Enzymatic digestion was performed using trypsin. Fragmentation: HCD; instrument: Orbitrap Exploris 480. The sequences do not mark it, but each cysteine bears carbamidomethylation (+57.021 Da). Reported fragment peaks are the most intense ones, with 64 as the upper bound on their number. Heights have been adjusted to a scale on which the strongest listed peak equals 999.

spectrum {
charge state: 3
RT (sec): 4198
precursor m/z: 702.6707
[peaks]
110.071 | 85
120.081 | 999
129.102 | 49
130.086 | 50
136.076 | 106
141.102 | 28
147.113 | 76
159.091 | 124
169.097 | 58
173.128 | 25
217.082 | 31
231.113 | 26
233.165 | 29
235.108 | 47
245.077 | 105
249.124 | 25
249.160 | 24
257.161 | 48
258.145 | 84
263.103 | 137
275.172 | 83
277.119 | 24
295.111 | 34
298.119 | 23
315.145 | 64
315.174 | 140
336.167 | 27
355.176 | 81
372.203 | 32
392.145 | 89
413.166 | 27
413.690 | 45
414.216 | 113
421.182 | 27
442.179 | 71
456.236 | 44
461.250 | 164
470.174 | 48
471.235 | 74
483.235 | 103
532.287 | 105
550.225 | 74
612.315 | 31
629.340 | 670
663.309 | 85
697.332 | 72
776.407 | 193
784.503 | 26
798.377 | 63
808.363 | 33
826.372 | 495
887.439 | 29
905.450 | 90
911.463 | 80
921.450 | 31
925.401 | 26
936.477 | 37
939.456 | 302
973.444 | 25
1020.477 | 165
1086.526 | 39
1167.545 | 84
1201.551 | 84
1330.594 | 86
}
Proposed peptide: YLHGPEEIFDEFPAWQK - 99%
Elemental formula: C101H136N22O28
Calculated mass: 2104.9894 Da
Mass error: +0.4 ppm
Intensity explained: 90%
Bond coverage: 13 of 16
Neutral mass: 2104.990 Da
Fragment assignments:
- 147.113: y1
- 275.172: y2
- 461.250: y3
- 532.287: y4
- 629.340: y5
- 315.174: y5²⁺
- 776.407: y6
- 905.450: y7
- 1020.477: y8
- 1167.545: y9
- 414.216: b3
- 471.235: b4
- 697.332: b6
- 826.372: b7
- 413.690: b7²⁺
- 939.456: b8
- 1086.526: b9
- 1201.551: b10
- 1330.594: b11
- 129.102: y1-H2O
- 130.086: y1-NH3
- 257.161: y2-H2O
- 258.145: y2-NH3
- 612.315: y5-NH3
- 887.439: y7-H2O
- 808.363: b7-H2O
- 921.450: b8-H2O
- 249.160: a2
- 798.377: a7
- 911.463: a8
- 141.102: PA-CO internal
- 169.097: PA internal
- 217.082: DE-CO internal
- 235.108: FD-CO internal
- 245.077: DE internal
- 249.124: EF-CO internal
- 263.103: FD internal
- 277.119: EF internal
- 315.145: WQ internal
- 355.176: PAW internal
- 392.145: FDE internal
- 413.166: GPEE internal
- 421.182: HGPE internal
- 483.235: PAWQ internal
- 110.071: immonium H
- 120.081: immonium F
- 136.076: immonium Y
- 159.091: immonium W